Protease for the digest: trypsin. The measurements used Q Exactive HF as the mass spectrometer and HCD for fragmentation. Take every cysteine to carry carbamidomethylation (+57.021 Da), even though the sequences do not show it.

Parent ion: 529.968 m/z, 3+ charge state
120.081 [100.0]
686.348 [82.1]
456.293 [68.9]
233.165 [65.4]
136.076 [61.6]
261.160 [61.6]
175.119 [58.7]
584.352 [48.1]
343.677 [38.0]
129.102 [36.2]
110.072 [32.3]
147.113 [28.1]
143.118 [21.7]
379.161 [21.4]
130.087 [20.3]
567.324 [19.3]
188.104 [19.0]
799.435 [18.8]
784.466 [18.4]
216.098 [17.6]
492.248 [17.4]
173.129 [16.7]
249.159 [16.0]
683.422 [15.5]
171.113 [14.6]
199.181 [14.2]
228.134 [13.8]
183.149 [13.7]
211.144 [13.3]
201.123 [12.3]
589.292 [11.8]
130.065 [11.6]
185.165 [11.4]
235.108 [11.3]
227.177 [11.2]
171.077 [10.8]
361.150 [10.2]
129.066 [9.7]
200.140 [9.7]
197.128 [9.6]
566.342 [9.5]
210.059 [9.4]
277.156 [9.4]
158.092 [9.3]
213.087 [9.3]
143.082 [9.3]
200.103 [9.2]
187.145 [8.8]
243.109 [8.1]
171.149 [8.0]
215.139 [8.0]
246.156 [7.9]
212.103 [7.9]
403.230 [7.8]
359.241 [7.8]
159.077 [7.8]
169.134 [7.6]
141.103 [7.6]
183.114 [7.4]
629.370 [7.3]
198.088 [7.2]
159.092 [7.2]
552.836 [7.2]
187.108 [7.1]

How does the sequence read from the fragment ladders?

Charge 3+ and m/z 529.968 put the neutral mass of the precursor at 1586.882 Da.

The y series is read from the C-terminus and starts from water plus a proton (19.018):
y1 175.119: +156.101 = R
y2 246.156: +71.037 = A
y3 359.241: +113.085 = L/I
y4 456.293: +97.052 = P
y5 584.352: +128.059 = Q
y6 683.422: +99.070 = V
y7 784.466: +101.044 = T
The gap from the last y ion to the whole peptide (MH+) is 803.42, which corresponds to a gap, left open

b ladder, starting at 1.007 for a proton, read from the N-terminus:
b2 216.098: +215.091 = a gap that could be N + T, or Q + S
b3 379.161: +163.063 = Y
b4 492.248: +113.087 = L/I

From b 492.248, y 784.466 and the neutral mass: 312.18 = tentatively R + R

Partial sequence: <215.091>YL<312.18>TVQPLAR. Mass does not tell L from I, so L stands for either.

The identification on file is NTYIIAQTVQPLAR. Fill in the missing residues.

215.091 = NT (calculated 215.091)
312.18 = IAQ (calculated 312.180)
The peptide's calculated mass is 1586.878 Da.

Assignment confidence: 99%
Identified fragments: y4 (456.29), immonium Y (136.08), y1 (175.12), y5 (584.35), b3 (379.16), y5-17 (567.32), a2 (188.10), y7 (784.47), b2 (216.10), b4 (492.25), y6 (683.42), b3-18 (361.15), y1-17 (158.09), y2 (246.16), y3 (359.24), b2-18 (198.09)